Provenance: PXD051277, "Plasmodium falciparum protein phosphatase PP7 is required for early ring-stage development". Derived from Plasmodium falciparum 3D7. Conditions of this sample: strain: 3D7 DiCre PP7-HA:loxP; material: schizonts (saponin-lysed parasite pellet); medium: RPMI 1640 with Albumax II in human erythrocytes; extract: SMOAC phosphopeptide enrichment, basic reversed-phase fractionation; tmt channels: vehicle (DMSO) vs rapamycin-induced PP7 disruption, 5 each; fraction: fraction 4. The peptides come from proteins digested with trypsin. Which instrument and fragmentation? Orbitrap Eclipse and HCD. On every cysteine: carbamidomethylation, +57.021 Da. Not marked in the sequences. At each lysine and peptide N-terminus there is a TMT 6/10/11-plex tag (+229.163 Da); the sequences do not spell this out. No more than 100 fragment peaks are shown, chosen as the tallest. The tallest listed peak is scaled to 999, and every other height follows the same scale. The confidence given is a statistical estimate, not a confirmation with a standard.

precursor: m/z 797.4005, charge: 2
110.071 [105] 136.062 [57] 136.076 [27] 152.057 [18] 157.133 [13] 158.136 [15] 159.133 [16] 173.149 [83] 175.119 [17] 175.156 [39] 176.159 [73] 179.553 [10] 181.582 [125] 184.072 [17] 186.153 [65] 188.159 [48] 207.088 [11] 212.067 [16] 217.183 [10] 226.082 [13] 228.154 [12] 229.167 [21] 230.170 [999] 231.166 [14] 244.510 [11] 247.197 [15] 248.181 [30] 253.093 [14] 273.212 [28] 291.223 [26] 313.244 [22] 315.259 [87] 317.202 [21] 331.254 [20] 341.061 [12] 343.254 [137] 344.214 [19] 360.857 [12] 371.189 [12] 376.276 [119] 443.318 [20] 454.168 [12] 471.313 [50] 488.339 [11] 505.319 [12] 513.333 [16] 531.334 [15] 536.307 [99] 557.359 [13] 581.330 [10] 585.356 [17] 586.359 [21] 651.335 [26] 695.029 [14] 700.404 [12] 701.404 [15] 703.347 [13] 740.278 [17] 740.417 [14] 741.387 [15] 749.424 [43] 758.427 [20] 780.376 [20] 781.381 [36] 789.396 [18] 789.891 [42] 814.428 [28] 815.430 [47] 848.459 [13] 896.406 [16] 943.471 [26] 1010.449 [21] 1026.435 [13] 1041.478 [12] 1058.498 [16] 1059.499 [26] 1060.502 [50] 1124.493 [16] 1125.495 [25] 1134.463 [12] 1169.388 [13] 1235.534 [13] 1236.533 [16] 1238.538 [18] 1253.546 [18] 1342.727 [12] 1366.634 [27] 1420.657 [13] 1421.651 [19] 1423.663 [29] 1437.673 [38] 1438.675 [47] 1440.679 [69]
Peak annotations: 376.276 (y1 +K), 536.307 (y2 +C), 651.335 (y3 +D), 780.376 (y4 +E), 343.254 (b1 +L), 471.313 (b2 +Q), 585.356 (b3 +N), 814.428 (b5 +ND), 943.471 (b6 +E), 1058.498 (b7 +D), 1041.478 (b7-NH3), 315.259 (a1), 443.318 (a2), 557.359 (a3), 230.170 (tag ion)
Match: LQNNDEDCK
Certainty: 99%
Could also be: none found
Modified residues: only the fixed ones
Molecular formula: C59[13C]8H110N16[15N]2O24S
Share of listed intensity explained: 46%
Bond coverage: 7 of 8
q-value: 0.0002
Source protein: arginine--tRNA ligase (PF3D7_1218600, Q8I5M2)
Location: 234-242
Neutral mass: 1592.786 Da
Order not shown by the fragments: N4-D5